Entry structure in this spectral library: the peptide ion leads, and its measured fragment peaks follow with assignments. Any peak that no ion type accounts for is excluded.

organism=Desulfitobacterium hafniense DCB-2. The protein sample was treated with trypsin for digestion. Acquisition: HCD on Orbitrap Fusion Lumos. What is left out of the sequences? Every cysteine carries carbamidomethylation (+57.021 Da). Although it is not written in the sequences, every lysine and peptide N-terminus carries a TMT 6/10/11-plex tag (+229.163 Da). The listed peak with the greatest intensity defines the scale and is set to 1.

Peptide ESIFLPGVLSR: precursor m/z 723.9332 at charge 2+
120.081=0.162[Imm-F] 155.082=0.279[internal PG] 158.093=0.114[y1-NH3] 175.119=0.446[y1]
201.124=0.090[internal SI] 230.171=0.490[intact tag] 245.125=0.149[y2-NH3] 254.151=0.331[internal PGV]
262.152=0.089[y2] 331.219=0.278[a1] 358.209=0.160[y3-NH3] 359.214=0.292[b1]
367.235=0.227[internal LPGV] 418.251=0.185[a2] 446.246=0.439[b2] 559.331=0.417[b3]
611.353=0.277[y6-NH3] 628.379=0.507[y6] 678.404=0.164[a4] 706.399=1.000[b4]
714.926=0.188[p-H2O(2+)] 741.464=0.134[y7] 791.486=0.079[a5] 819.484=0.961[b5]
888.533=0.479[y8] 973.558=0.394[b7] 1001.616=0.182[y9] 1072.628=0.179[b8]
1088.649=0.733[y10]
Confidence: 99%

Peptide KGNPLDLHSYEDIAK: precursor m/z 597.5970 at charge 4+
110.072=0.249[Imm-H] 136.076=0.033[Imm-Y] 223.109=0.066[internal SY-CO] 225.099=0.023[internal HS]
230.172=0.073[intact tag] 251.104=0.024[internal SY] 251.152=0.044[internal LH] 376.279=0.118[y1]
379.753=0.114[b3(2+)] 445.275=0.051[b8(3+)] 447.316=0.265[y2] 474.286=0.083[b9(3+)]
484.822=0.041[b5(2+)] 542.336=1.000[b6(2+)] 560.402=0.128[y3] 571.655=0.022[b11(3+)]
609.998=0.097[b12(3+)] 667.409=0.031[b8(2+)] 675.429=0.144[y4] 758.499=0.028[b3]
786.462=0.027[y5-H2O] 804.473=0.108[y5] 967.537=0.076[y6] 1054.570=0.081[y7]
1083.665=0.055[b6] 1196.750=0.024[b7]
Confidence: 99%

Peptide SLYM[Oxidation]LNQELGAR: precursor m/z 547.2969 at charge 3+
136.076=0.281[Imm-Y] 158.093=0.074[y1-NH3] 175.120=0.170[y1] 229.131=0.035[y2-NH3]
230.171=0.114[intact tag] 243.110=0.037[internal NQ] 246.157=0.036[y2] 258.110=0.031[internal QE]
286.153=0.076[y3-NH3] 303.179=0.216[y3] 317.204=0.145[b1] 399.237=0.053[y4-NH3]
402.294=0.095[a2] 416.264=0.337[y4] 430.289=0.594[b2] 527.296=0.060[y5-H2O]
545.307=0.203[y5] 565.358=0.151[a3] 593.353=1.000[b3] 655.355=0.037[y6-H2O]
656.340=0.121[y6-NH3] 673.366=0.221[y6] 676.390=0.174[b4-CH4SO] 740.389=0.331[b4]
770.383=0.118[y7-NH3] 787.409=0.184[y7] 853.474=0.044[b5] 883.467=0.052[y8-NH3]
900.493=0.089[y8] 903.518=0.031[b6-CH4SO]
Confidence: 99%

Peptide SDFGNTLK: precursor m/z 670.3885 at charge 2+
230.171=1.000[intact tag] 317.204=0.067[b1] 376.278=0.343[y1] 432.232=0.400[b2]
489.363=0.076[y2] 579.300=0.077[b3] 590.411=0.095[y3] 750.366=0.207[b5]
851.414=0.189[b6] 908.542=0.126[y6] 1023.576=0.086[y7]
Confidence: 99%

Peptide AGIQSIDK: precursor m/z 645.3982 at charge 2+
230.171=1.000[intact tag] 273.214=0.199[a1] 301.209=0.216[b1] 330.236=0.042[a2]
358.231=0.361[b2] 376.278=0.705[y1] 443.320=0.228[a3] 471.315=0.303[b3]
491.305=0.227[y2] 571.379=0.051[a4] 599.374=0.278[b4] 604.389=0.100[y3]
636.393=0.044[p-H2O(2+)] 658.412=0.055[a5] 668.396=0.048[b5-H2O] 686.407=0.222[b5]
691.421=0.221[y4] 771.495=0.071[a6] 799.490=0.093[b6] 801.468=0.036[y5-H2O]
802.453=0.085[y5-NH3] 819.480=0.150[y5] 914.518=0.342[b7] 989.586=0.208[y7]
Confidence: 99%